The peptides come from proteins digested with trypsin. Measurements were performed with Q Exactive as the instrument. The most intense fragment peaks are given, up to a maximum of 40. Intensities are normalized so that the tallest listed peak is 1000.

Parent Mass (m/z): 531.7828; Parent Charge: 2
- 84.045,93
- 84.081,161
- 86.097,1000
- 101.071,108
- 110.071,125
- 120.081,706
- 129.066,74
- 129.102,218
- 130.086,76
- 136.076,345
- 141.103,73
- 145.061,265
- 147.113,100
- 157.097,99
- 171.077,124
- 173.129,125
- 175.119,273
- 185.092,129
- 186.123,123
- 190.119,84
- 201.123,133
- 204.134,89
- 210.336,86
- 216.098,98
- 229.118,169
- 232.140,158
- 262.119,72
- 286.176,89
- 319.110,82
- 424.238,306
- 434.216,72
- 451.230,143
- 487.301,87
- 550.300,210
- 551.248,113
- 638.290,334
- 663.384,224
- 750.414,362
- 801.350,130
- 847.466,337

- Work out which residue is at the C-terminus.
  Arginine (R)

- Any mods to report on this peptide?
  No, there is none to report.

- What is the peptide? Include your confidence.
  {"SGAPSLVFER": 0.99}

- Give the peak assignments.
  Imm-E-H2O: 84.045
Imm-L/I: 86.097
int(GA-CO): 101.071
Imm-F: 120.081
int(GA): 129.066
b2: 145.061
int(PS-CO): 157.097
int(SL-CO): 173.129
y1: 175.119
int(PS): 185.092
int(SL): 201.123
b3: 216.098
y7^2: 424.238
y3: 451.230
y4: 550.300
y5: 663.384
y6: 750.414
y7: 847.466